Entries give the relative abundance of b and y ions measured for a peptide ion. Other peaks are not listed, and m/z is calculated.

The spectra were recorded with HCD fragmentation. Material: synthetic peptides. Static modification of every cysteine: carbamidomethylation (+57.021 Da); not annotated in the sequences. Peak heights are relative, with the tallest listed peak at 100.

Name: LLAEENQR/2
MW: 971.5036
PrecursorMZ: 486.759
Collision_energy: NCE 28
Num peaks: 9
227.175 21 b2
298.213 3 b3
373.675 2 y6 2+
417.220 4 y3
430.217 3 y7 2+
546.263 11 y4
675.306 19 y5
746.343 100 y6
859.427 13 y7

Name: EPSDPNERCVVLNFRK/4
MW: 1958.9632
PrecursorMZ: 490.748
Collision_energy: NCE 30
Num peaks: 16
339.208 5 y5 2+
388.742 4 y6 2+
440.912 1 y10 3+
450.282 4 y3
478.926 2 y11 3+
511.277 100 y12 3+
549.619 8 y13 3+
564.325 17 y4
578.630 10 y14 3+
596.343 2 y9 2+
610.981 1 y15 3+
660.864 7 y10 2+
677.409 23 y5
717.885 16 y11 2+
766.412 28 y12 2+
776.478 7 y6

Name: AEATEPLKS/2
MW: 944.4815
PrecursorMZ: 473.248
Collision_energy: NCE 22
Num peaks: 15
106.050 2 y1
201.087 61 b2
234.145 9 y2
272.124 13 b3
373.208 1 y7 2+
420.727 4 b8 2+
437.729 6 y8 2+
444.282 23 y4
502.214 7 b5
573.324 8 y5
674.372 25 y6
712.351 9 b7
745.409 100 y7
840.446 3 b8
874.452 4 y8

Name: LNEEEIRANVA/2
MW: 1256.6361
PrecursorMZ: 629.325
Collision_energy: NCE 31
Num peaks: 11
189.123 9 y2
228.134 59 b2
357.177 15 b3
530.305 33 y5
643.389 45 y6
772.431 54 y7
884.447 16 b7
901.474 70 y8
1030.516 100 y9
1069.527 37 b9
1144.559 28 y10

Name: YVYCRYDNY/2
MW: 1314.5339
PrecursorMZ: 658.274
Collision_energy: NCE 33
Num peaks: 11
182.081 6 y1
263.139 19 b2
296.124 2 y2
730.315 6 y5
742.334 4 b5
890.346 31 y6
905.397 1 b6
1020.424 10 b7
1053.409 100 y7
1134.467 6 b8
1152.478 13 y8

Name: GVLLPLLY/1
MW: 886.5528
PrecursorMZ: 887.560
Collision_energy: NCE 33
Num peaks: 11
157.097 9 b2
182.081 2 y1
270.181 100 b3
295.165 35 y2
383.265 12 b4
408.249 4 y3
480.318 25 b5
505.302 81 y4
593.402 26 b6
618.386 8 y5
706.486 5 b7

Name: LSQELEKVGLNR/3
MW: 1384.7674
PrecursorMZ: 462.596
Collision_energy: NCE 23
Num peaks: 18
201.123 11 b2
279.672 1 y5 2+
343.719 2 y6 2+
402.246 2 y3
408.240 3 y7 2+
458.225 2 b4
459.267 12 y4
464.261 1 b8 2+
464.782 8 y8 2+
529.304 20 y9 2+
558.336 5 y5
593.333 45 y10 2+
606.335 5 b11 2+
636.849 100 y11 2+
686.431 2 y6
700.351 2 b6
815.473 1 y7
828.446 2 b7

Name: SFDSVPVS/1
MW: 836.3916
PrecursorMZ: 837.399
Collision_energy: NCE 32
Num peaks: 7
205.118 5 y2
235.108 41 b2
302.171 100 y3
350.135 34 b3
401.239 3 y4
437.167 24 b4
536.235 4 b5

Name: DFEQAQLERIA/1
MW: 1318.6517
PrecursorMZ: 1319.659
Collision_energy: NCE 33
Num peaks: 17
263.103 8 b2
359.240 52 y3
392.145 13 b3
488.283 7 y4
520.204 20 b4
591.241 38 b5
601.367 8 y5
719.299 22 b6
729.425 8 y6
800.462 9 y7
832.384 18 b7
928.521 46 y8
961.426 5 b8
1057.564 4 y9
1117.527 35 b9
1204.632 100 y10
1230.611 12 b10

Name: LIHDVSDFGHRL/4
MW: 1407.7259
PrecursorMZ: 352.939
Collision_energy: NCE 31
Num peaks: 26
132.102 3 y1
182.621 2 b3 2+
213.135 26 y3 2+
240.134 8 b4 2+
241.645 20 y4 2+
288.203 15 y2
315.180 45 y5 2+
364.234 5 b3
372.693 6 y6 2+
390.698 1 b7 2+
394.860 45 y10 3+
416.209 17 y7 2+
425.262 36 y3
432.555 5 y11 3+
465.743 4 y8 2+
479.261 12 b4
482.283 100 y4
523.257 10 y9 2+
578.330 2 b5
591.786 11 y10 2+
629.352 36 y5
744.379 12 y6
780.389 1 b7
831.411 24 y7
930.479 4 y8
1045.506 4 y9